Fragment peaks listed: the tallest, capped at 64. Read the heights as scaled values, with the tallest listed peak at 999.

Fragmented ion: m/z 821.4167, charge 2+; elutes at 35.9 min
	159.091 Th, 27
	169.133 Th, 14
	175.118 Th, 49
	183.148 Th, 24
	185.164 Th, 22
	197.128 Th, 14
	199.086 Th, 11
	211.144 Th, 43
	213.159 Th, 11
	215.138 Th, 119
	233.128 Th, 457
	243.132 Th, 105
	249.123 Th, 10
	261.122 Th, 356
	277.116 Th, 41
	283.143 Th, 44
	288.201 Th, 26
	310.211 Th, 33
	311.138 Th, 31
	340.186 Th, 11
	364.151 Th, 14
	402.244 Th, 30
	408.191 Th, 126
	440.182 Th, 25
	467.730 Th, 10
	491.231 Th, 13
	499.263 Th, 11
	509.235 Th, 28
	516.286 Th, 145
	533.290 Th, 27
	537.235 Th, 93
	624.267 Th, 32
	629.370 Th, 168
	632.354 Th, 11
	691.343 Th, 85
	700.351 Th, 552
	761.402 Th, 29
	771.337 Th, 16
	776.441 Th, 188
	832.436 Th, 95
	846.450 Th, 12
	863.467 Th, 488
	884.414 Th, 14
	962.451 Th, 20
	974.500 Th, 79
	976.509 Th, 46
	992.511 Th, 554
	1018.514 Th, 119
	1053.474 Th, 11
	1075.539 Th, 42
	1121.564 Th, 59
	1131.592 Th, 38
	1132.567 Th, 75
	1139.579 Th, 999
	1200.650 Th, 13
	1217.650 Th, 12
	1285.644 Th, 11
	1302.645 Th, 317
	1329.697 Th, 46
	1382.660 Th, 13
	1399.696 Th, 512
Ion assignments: 175.118 [y1 +R], 288.201 [y2 +L], 402.244 [y3 +N], 516.286 [y4 +N], 629.370 [y5 +I], 776.441 [y6 +F], 863.467 [y7 +S], 992.511 [y8 +E], 1139.579 [y9 +F], 1302.645 [y10 +Y], 1399.696 [y11 +P], 700.351 [y11^2], 243.132 [b2 +LE], 340.186 [b3 +P], 499.263 [y4-17], 846.450 [y7-17], 974.500 [y8-18], 1121.564 [y9-18], 1382.660 [y11-17], 691.343 [y11-18^2], 215.138 [a2], 233.128 [PY-28 internal], 249.123 [FE-28 internal], 261.122 [PY internal], 277.116 [FE internal], 283.143 [YF-28 internal], 311.138 [YF internal], 364.151 [FES internal], 408.191 [PYF internal], 440.182 [YFE internal], 537.235 [EPYF internal], 624.267 [PYFES internal]
Rank 1: LEPYFESFINNLR
Match confidence: secure
Modifications: none
Elemental formula: C77H112N18O22
Organism: Homo sapiens
Neutral mass: 1640.819 Da

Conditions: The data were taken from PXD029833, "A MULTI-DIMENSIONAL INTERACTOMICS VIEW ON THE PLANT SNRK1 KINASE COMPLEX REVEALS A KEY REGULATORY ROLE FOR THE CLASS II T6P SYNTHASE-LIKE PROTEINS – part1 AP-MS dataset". Sample source (organism): Arabidopsis thaliana. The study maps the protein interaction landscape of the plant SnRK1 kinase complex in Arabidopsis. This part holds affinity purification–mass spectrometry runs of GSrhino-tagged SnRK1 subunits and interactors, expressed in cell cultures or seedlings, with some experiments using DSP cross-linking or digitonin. Protein digestion was performed with trypsin.